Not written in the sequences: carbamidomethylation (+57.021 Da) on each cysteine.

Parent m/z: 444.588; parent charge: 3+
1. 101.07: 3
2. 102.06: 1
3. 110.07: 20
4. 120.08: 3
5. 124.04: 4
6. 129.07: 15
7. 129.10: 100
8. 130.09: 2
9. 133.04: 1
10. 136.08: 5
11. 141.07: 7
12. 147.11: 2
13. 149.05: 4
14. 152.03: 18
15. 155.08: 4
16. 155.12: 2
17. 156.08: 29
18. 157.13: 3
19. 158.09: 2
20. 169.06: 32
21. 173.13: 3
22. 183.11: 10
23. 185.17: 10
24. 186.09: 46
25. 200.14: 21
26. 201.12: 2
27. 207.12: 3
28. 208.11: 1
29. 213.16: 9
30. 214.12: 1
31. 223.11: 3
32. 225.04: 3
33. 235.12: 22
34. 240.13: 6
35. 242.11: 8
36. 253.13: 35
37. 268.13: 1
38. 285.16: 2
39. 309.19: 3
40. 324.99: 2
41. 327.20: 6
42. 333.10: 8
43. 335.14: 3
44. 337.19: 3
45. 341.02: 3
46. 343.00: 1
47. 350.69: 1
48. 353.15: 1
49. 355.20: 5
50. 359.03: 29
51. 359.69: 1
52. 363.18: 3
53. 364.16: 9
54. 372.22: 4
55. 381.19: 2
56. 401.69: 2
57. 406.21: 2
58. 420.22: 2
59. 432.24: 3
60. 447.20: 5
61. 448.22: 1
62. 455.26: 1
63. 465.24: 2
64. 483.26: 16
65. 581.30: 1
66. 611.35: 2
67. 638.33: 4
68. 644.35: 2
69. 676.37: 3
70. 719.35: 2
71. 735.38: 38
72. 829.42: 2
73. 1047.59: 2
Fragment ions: [(156.08, "y1"), (253.13, "y2"), (381.19, "y3"), (581.30, "y5"), (638.33, "y6"), (735.38, "y7"), (432.24, "y8 2+"), (1047.59, "y10"), (186.09, "b2"), (285.16, "b3"), (235.12, "y2-H2O"), (363.18, "y3-H2O"), (364.16, "y3-NH3"), (169.06, "b2-NH3"), (268.13, "b3-NH3"), (158.09, "a2"), (242.11, "internal PGS"), (355.20, "internal PGSI"), (483.26, "internal PGSIQ"), (101.07, "imm. Q"), (110.07, "imm. H")]
ID: GQVLAKPGSIQPH (firm, 99%)
Molecular formula: C59H98N18O17
Theoretical neutral mass: 1330.7357 Da
Intensity explained: 46%
Cleavages seen: 9 of 12
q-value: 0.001
Observed mass: 1330.742 Da
Residues whose order the peaks leave open: G1-Q2, L4-A5, S9-I10

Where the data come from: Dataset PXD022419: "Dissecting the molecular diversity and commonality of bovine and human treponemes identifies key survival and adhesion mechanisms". Conditions of this sample: organism: Treponema sp. T19; material: cell pellet. Enzyme used for proteolysis: trypsin. The peptides were measured on Q Exactive.